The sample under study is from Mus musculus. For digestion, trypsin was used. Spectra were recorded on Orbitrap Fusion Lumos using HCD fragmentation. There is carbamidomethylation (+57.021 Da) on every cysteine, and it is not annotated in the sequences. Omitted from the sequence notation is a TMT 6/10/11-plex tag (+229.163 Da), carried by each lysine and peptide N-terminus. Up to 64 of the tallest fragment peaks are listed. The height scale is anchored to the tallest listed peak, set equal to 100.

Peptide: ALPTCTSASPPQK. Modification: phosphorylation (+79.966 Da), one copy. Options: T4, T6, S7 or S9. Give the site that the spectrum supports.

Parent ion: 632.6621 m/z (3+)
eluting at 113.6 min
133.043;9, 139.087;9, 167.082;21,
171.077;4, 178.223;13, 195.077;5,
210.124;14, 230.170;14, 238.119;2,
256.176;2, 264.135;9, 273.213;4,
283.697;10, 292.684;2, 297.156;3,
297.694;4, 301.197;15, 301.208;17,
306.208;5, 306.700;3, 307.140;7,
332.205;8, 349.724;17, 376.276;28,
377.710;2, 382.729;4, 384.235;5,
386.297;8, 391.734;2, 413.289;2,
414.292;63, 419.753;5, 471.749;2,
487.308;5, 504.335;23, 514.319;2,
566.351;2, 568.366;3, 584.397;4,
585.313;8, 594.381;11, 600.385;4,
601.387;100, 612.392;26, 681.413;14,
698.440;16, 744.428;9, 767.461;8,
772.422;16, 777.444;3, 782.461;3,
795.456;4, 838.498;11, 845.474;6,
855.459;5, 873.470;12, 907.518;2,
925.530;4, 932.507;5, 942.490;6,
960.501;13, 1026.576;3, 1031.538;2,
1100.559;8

A modification at S9 accounts for b7 at 960.501 and b8 at 1031.538, whereas one at S7 does not. Judged by b6 at 873.470, b7 at 960.501 and b8 at 1031.538, the fit is to S9 and not to T6. The evidence from b4 at 612.392, b5 at 772.422 and b7 at 960.501 fits S9 and not T4. Site = S9; peptide = ALPTCTSAS[+79.9663]PPQK.

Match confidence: 99%
Labelled peaks: [(133.04, "immonium C(cam)"), (230.17, "intact tag"), (273.21, "a1"), (292.68, "y3-17^2"), (301.20, "y3^2"), (301.21, "b1"), (349.72, "y4^2"), (376.28, "y1"), (384.24, "y5-98^2"), (386.30, "a2"), (414.29, "b2"), (419.75, "y6-98^2"), (487.31, "y2-17"), (504.34, "y2"), (584.40, "a4"), (594.38, "b4-18"), (601.39, "y3"), (612.39, "b4"), (681.41, "y4-17"), (698.44, "y4"), (744.43, "a5"), (767.46, "y5-98"), (772.42, "b5"), (838.50, "y6-98"), (845.47, "a6"), (855.46, "b6-18"), (873.47, "b6"), (925.53, "y7-98"), (932.51, "a7"), (942.49, "b7-18"), (960.50, "b7"), (1026.58, "y8-98"), (1031.54, "b8"), (1100.56, "b9-98")]